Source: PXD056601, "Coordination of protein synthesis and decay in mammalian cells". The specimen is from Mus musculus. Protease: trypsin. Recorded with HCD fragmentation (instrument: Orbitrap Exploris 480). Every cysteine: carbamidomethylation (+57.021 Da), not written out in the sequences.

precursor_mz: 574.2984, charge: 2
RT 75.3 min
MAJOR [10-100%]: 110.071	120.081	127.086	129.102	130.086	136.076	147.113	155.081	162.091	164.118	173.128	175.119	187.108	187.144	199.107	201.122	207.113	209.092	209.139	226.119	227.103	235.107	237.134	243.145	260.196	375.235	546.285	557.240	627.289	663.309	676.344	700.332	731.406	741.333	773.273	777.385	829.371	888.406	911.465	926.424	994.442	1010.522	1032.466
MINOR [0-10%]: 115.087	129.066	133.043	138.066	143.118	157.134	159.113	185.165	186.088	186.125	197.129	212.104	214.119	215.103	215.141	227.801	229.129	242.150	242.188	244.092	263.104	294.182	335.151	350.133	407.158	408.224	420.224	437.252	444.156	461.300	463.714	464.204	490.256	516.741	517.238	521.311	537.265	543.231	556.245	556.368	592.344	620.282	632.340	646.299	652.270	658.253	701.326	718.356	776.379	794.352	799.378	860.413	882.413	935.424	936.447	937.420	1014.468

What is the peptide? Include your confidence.
HVSTMANFLK (99%)

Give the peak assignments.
{"110.071": "immonium H", "120.081": "immonium F", "129.102": "y1-H2O", "130.086": "y1-NH3", "147.113": "y1", "209.139": "a2", "237.134": "b2", "242.188": "y2-H2O", "260.196": "y2", "521.311": "y4", "592.344": "y5", "627.289": "b6", "741.333": "b7", "888.406": "b8", "911.465": "y8", "1010.522": "y9"}